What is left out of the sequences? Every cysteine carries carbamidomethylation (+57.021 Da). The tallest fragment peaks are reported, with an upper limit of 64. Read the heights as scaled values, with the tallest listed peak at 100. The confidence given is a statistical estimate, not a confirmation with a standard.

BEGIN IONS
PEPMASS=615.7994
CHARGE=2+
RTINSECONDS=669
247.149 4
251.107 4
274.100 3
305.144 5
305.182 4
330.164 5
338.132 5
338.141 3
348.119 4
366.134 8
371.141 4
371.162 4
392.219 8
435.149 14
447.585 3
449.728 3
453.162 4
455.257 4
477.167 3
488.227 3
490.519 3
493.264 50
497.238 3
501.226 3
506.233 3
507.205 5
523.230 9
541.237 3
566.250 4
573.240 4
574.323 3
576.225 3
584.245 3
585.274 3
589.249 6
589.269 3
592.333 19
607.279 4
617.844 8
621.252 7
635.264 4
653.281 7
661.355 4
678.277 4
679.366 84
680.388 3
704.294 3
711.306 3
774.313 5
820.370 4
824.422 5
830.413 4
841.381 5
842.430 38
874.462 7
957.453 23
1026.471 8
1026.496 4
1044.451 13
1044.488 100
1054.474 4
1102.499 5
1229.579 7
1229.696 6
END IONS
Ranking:
- SVSDYSVTSSAK (prob. 0.99)
Monoisotopic mass: 1229.5776 Da
Backbone bonds with an ion: 8 of 11
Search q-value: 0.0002
Peak assignments: y3 at 305.182 | y4 at 392.219 | y5 at 493.264 | y6 at 592.333 | y7 at 679.366 | y8 at 842.430 | y9 at 957.453 | y10 at 1044.488 | y6-H2O at 574.323 | y7-H2O at 661.355 | y8-H2O at 824.422 | y10-H2O at 1026.471 | b4-H2O at 371.162 | b6-H2O at 621.252 | SDY-H2O internal at 348.119 | SDY internal at 366.134 | SDYS internal at 453.162

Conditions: The peptides result from digestion with trypsin. Note that the instrument was timsTOF Pro.